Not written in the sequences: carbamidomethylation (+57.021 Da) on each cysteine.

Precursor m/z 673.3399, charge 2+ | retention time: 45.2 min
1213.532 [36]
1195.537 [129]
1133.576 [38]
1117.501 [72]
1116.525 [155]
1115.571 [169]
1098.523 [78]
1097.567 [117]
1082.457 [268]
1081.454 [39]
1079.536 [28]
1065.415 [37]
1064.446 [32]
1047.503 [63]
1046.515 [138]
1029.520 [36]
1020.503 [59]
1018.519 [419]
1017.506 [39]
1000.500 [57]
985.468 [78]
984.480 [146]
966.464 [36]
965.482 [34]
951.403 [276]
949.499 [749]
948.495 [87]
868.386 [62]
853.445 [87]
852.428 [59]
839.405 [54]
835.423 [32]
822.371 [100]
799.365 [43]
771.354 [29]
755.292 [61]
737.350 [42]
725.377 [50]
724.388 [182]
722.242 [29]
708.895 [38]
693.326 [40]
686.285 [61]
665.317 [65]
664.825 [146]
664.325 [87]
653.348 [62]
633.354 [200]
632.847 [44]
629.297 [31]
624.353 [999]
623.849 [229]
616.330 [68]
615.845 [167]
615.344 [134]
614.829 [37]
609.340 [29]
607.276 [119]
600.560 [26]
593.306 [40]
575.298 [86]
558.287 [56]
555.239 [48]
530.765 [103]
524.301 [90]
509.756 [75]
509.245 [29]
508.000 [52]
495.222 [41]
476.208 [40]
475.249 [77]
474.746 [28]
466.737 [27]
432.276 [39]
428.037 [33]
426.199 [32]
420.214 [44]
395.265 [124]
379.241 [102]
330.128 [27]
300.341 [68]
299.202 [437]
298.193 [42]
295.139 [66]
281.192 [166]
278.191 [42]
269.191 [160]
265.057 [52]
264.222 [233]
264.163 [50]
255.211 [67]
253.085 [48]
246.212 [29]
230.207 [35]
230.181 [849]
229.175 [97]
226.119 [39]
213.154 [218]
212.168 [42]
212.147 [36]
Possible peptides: {"K(+4.03)PS(+79.97)PQAEEMLK(+4.03)": "99%"}
Mods: a SILAC label on K1, phosphorylation on S3 and a SILAC label on K11; Error: +3.9 ppm; Backbone bonds with an ion: 10 of 10; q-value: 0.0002; Protein match: MAD2L1-binding protein (MAD2L1BP, Q15013); Organism: Homo sapiens
Fragment annotation:
y2: 264.222
y3: 395.265
y4: 524.301
y5: 653.348
y6: 724.388
y7: 852.428
y8: 949.499
y8++: 475.249
y10: 1213.532
y10++: 607.276
b2: 230.181
b6: 693.326
b7: 822.371
b8: 951.403
b8++: 476.208
b9: 1082.457
b10: 1195.537
y2-H2O: 246.212
y7-NH3: 835.423
y8-NH3++: 466.737
y9-H3PO4: 1018.519
y9-H3PO4++: 509.756
y10-H3PO4: 1115.571
y10-H3PO4++: 558.287
b2-H2O: 212.168
b2-NH3: 213.154
b3-H3PO4: 299.202
b8-H3PO4: 853.445
b9-H3PO4: 984.480
b9-H2O: 1064.446
b9-NH3: 1065.415
b10-H3PO4: 1097.567
p-H3PO4++: 624.353
p-H2O++: 664.325
p-NH3++: 664.825
int(PQ): 226.119
int(PS(+79.97)): 265.057
int(AEE): 330.128
int(PQAE): 426.199
int(PQAEE): 555.239
int(PQAEEM): 686.285

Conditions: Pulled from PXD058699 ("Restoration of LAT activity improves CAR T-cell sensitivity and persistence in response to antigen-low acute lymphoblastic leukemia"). The biological material was derived from Homo sapiens. Sample details: strain: Jurkat (CD22BBz CAR clone) co-incubated with NALM6; material: cells; time: 15 min co-incubation; extract: phosphopeptides (TiO2 and Fe-NTA enrichment); fraction: high pH fraction 11. The enzyme used for digestion was trypsin. Mass spectrometer Q Exactive HF-X, fragmentation HCD.